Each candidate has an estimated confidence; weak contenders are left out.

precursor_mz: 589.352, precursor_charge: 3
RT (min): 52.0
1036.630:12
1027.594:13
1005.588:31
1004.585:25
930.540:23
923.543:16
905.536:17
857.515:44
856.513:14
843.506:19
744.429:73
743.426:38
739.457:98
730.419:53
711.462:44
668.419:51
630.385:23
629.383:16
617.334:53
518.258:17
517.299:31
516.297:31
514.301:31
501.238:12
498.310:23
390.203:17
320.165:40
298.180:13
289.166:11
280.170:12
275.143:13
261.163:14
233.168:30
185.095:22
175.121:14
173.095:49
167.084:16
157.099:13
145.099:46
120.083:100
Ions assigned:
* 390.203 = y3
* 617.334 = y5
* 730.419 = y6
* 843.506 = y7
* 930.540 = y8
* 1027.594 = y9
* 514.301 = y9++
* 498.310 = b4
* 668.419 = b6
* 739.457 = b7
* 923.543 = b9
* 1036.630 = b10
* 501.238 = y4-NH3
* 905.536 = b9-H2O
* 711.462 = a7
* 280.170 = internal PSI-H2O
* 298.180 = internal PSI
Matches:
1. RLLDLGAPSIIVQNEK: 99%
Calculated mass: 1765.0098 Da | Matched intensity: 41% | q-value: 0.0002 | Protein match: DNA-directed RNA polymerase subunit beta' (rpoC, P77839) | Order taken from the database: R1-D4, L5-G6, V12-Q13, N14-K16
Likely also present: TAFLNININR [z=2] - b2 173.095, y1 175.121, y2 289.166, b3 320.165, y4 516.297, y5 629.383, y6 743.426, y7 856.513

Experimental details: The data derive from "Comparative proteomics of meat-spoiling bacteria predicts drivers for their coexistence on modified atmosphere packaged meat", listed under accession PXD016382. Sample details: material: bacterial cells; medium: meat simulation medium; time: exponential growth phase. Peptides were generated by digestion with trypsin. Acquired on Q Exactive HF-X with HCD.